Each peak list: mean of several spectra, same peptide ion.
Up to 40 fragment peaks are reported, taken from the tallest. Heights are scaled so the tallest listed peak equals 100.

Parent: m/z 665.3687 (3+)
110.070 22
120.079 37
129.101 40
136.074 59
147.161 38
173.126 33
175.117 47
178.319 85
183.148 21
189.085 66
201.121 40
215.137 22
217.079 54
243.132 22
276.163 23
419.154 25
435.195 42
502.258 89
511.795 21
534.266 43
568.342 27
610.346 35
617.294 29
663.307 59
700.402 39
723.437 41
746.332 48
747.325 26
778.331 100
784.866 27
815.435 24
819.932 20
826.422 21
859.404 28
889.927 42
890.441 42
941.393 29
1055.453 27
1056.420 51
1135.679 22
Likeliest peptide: LDKDARPLLLIEDPETR (0.90)
Bonds covered: 7 of 16
Source protein: Uncharacterized protein YbjD (ybjD, P75828)
Location: 282-298
Stretches of unproven order: L1-L9, P14-E15
Fragment ions:
502.258 y4
746.332 y6
175.117 y1
201.121 a2
617.294 y5
859.404 y7
568.342 b10(2+)
747.325 y6 isotope
276.163 y2
1135.679 b10
511.795 b9(2+)

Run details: The sample was sourced from Escherichia coli. Fragmentation by HCD.